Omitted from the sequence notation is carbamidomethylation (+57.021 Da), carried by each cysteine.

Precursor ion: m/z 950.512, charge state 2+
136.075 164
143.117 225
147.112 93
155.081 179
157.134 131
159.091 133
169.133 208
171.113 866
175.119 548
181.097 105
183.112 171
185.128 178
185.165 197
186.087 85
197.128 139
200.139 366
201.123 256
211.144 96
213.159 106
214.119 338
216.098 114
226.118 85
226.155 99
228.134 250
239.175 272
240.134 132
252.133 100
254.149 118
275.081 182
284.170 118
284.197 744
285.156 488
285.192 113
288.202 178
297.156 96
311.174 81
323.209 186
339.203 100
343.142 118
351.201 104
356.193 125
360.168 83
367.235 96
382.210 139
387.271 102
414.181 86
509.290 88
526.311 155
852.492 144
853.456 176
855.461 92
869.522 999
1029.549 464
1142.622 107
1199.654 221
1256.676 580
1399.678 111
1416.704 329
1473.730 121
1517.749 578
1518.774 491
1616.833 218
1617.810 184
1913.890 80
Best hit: VAIVTCGGLCPGLNTVIR (99%)
Chemical formula: C81H142N24O24S2
Monoisotopic mass: 1899.0070 Da
Explained intensity: 66%
Backbone bonds with an ion: 11 of 17
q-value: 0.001
Measured neutral mass: 1899.009 Da
Order not fixed by the main ion series: V1-A2, G8-L9, P11-T15
What each peak is:
136.075 164 none
143.117 225 a2+
147.112 93 none
155.081 179 int. PG
157.134 131 int. AI-CO
159.091 133 none
169.133 208 none
171.113 866 b2+
175.119 548 y1+
181.097 105 none
183.112 171 int. VT-H2O
185.128 178 int. AI
185.165 197 int. IV-CO
186.087 85 none
197.128 139 none
200.139 366 int. LN-CO
201.123 256 int. VT
211.144 96 none
213.159 106 int. IV
214.119 338 none
216.098 114 int. NT
226.118 85 none
226.155 99 none
228.134 250 int. LN
239.175 272 none
240.134 132 none
252.133 100 none
254.149 118 none
275.081 182 int. CGG
284.170 118 none
284.197 744 b3+
285.156 488 int. GLN
285.192 113 none
288.202 178 y2+
297.156 96 none
311.174 81 none
323.209 186 none
339.203 100 none
343.142 118 none
351.201 104 none
356.193 125 none
360.168 83 none
367.235 96 none
382.210 139 int. PGLN
387.271 102 y3+
414.181 86 none
509.290 88 none
526.311 155 none
852.492 144 y8-NH3+
853.456 176 b9-H2O+
855.461 92 none
869.522 999 y8+
1029.549 464 y9+
1142.622 107 none
1199.654 221 y11+
1256.676 580 y12+
1399.678 111 y13-NH3+
1416.704 329 y13+
1473.730 121 none
1517.749 578 y14+
1518.774 491 none
1616.833 218 y15+
1617.810 184 none
1913.890 80 none

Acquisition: enzyme=trypsin. Fragmentation method: HCD.